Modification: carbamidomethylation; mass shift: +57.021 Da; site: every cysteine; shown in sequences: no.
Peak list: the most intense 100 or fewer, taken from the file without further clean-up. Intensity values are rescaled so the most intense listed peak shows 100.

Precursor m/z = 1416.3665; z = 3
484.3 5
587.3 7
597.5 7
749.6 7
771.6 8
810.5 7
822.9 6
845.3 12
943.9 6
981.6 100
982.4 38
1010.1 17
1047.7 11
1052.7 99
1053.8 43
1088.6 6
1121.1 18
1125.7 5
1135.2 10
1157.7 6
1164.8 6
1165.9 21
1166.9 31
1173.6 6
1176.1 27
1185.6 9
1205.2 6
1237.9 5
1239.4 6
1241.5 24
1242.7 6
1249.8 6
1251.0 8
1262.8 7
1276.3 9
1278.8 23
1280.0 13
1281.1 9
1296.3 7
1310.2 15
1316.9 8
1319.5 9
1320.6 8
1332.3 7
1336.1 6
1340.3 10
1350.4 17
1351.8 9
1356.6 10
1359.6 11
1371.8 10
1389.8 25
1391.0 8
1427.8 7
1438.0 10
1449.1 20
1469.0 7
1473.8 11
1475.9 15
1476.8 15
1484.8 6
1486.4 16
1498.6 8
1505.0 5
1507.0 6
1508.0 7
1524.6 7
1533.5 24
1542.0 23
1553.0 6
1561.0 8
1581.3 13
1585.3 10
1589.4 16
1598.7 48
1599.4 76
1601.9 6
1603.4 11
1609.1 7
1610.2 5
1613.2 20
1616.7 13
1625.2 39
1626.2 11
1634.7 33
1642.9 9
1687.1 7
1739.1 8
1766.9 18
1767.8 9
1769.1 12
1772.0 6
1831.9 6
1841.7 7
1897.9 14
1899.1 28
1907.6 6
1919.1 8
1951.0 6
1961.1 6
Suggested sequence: TTDVTGVVHLPEGTEMVMPGDNVEMTVELIAPIAIEDGTR[+10.0083]
Estimated confidence: 90%
Elemental formula: C175[13C]6H298N42[15N]4O64S3
Error: +1.3 ppm
Share of listed intensity explained: 38%
Backbone bonds with an ion: 11 of 39
Protein: Elongation factor Tu (tuf, A6QEK0)
Position in protein: 335-374
Measured neutral mass: 4246.078 Da
Ion assignments: 587.3: y5; 981.6: y9; 982.4: y9+i; 1052.7: y10; 1053.8: y10+i; 1241.5: y23^2; 1249.8: b12; 1278.8: y12; 1280.0: y12+i; 1356.6: y25^2; 1389.8: y13-H2O or b14-H2O; 1507.0: y14; 1508.0: y14+i; 1542.0: b29^2; 1589.4: b30-H2O^2; 1598.7: b30^2; 1613.2: y30^2; 1739.1: b33^2 or y16; 1766.9: b17; 1767.8: b17+i; 1897.9: b18

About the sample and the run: Organism of origin: Staphylococcus aureus subsp. aureus str. Newman. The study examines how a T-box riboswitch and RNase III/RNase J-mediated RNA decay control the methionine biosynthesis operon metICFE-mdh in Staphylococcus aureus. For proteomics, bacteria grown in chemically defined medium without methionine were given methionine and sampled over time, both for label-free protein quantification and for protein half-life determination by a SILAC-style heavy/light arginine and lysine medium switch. Proteins were subjected to digestion with trypsin. Fragmentation was done with CID. Expect fragment mass errors of up to 0.5 m/z.